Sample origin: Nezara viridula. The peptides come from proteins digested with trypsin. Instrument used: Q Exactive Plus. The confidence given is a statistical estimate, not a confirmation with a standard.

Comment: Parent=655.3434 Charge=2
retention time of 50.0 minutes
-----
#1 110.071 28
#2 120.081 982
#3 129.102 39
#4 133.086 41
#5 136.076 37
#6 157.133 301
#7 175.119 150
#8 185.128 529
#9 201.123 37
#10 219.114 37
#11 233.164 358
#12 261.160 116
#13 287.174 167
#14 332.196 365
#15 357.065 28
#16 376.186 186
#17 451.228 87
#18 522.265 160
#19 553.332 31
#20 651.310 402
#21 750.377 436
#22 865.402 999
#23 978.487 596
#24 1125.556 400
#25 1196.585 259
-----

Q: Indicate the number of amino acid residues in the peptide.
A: Residue count: 11.

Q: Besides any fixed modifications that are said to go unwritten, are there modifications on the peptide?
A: Negative.

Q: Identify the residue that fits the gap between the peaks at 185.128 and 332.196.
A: Peak-to-peak difference 147.068; matches phenylalanine (F), residue mass 147.068.

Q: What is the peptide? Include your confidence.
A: IAFLDVEAFER - 0.99

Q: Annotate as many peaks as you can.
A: 120.081: F immonium; 157.133: a2; 175.119: y1; 185.128: b2; 219.114: AF internal; 233.164: FL-CO internal; 261.160: FL internal; 332.196: b3; 376.186: FLD internal; 451.228: y3; 522.265: y4; 651.310: y5; 750.377: y6; 865.402: y7; 978.487: y8; 1125.556: y9; 1196.585: y10

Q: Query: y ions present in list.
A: y1, y3, y4, y5, y6, y7, y8, y9 and y10.

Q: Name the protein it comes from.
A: cAMP-dependent protein kinase type II regulatory subunit (NEZAVI_LOCUS3738, A0A9P0EDM2), residues 339 to 349.